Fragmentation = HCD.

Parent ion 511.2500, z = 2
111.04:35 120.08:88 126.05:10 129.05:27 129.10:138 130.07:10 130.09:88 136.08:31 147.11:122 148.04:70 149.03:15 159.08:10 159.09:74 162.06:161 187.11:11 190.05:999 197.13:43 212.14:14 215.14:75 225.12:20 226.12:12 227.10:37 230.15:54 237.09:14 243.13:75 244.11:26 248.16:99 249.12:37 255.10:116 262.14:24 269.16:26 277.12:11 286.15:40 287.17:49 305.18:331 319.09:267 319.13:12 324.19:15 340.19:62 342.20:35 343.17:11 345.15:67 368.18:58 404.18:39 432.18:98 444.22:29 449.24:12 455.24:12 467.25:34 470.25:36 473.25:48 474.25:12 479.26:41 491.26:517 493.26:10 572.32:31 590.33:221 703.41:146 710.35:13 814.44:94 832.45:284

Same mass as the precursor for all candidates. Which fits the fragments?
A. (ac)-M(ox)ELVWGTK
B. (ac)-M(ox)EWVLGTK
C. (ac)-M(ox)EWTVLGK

A
b and y ions matched to peaks: 10 for A, 7 for B and 5 for C.

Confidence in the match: 0.90
Labelled peaks: y1 +K = 147.11 | y2 +T = 248.16 | y3 +G = 305.18 | y4 +W = 491.26 | y5 +V = 590.33 | y6 +L = 703.41 | y7 +E = 832.45 | b1 +(ac)-M(ox) = 190.05 | b2 +E = 319.09 | b3 +L = 432.18 | y1-H2O = 129.10 | y1-NH3 = 130.09 | y2-H2O = 230.15 | y3-H2O = 287.17 | y4-H2O = 473.25 | y5-H2O = 572.32 | y7-H2O = 814.44 | b2-CH4SO = 255.10 | b3-CH4SO = 368.18 | b4-CH4SO = 467.25 | b6-CH4SO = 710.35 | a1 = 162.06 | a3 = 404.18 | precursor-CH4SO^2 = 479.26 | int. EL-CO = 215.14 | int. EL-H2O = 225.12 | int. EL = 243.13 | int. WG = 244.11 | int. VW = 286.15 | int. ELV-H2O = 324.19 | int. ELV = 342.20 | int. WGT = 345.15 | int. VWGT = 444.22 | imm W = 159.09